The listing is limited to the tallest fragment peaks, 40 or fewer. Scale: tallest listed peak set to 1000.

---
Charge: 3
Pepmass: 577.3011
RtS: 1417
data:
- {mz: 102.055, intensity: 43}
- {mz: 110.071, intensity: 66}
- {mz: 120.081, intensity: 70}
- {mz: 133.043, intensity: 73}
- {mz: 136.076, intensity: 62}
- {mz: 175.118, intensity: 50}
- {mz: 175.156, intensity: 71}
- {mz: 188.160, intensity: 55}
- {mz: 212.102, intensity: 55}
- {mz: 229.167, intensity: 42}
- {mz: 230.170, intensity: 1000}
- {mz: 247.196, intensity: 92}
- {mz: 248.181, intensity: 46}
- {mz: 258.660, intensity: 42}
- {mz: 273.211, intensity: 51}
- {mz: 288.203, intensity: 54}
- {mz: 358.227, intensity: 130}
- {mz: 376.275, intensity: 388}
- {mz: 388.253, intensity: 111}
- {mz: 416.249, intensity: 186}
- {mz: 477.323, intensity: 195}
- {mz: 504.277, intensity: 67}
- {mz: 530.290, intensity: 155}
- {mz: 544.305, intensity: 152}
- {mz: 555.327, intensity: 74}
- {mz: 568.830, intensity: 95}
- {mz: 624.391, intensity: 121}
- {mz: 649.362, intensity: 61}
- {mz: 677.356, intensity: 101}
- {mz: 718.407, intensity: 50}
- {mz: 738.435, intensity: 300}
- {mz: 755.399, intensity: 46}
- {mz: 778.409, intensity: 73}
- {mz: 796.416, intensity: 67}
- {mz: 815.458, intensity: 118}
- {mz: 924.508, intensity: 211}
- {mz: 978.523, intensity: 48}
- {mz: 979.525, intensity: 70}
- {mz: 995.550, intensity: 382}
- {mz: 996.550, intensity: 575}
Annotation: 175.118: y1 | 288.203: y2 | 504.277: y4 | 718.407: y6 | 815.458: y7 | 358.227: b1 | 544.305: b2 | 755.399: b4 | 102.055: immonium E | 133.043: immonium C(cam) | 230.170: intact tag
Candidate: [+229.1629]-QWPNC[+57.0215]PTISEIR - 0.90
Modified residues: a TMT 6/10/11-plex tag on the N-terminus and carbamidomethylation on C5; Calculated monoisotopic mass: 1728.8820 Da; Precursor mass error: -0.3 ppm; Matched intensity: 32%; Bond coverage: 8 of 11; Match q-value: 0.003; Observed mass: 1728.881 Da; Residues whose order the peaks leave open: P3-N4, T7-I8, S9-E10

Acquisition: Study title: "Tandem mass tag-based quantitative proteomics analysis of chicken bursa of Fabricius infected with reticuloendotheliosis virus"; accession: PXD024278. The sample comes from Gallus gallus. The sample: strain: specific-pathogen-free chicken; material: bursa of Fabricius; fraction: 5. Protease: trypsin. Instrument: Q Exactive Plus, HCD.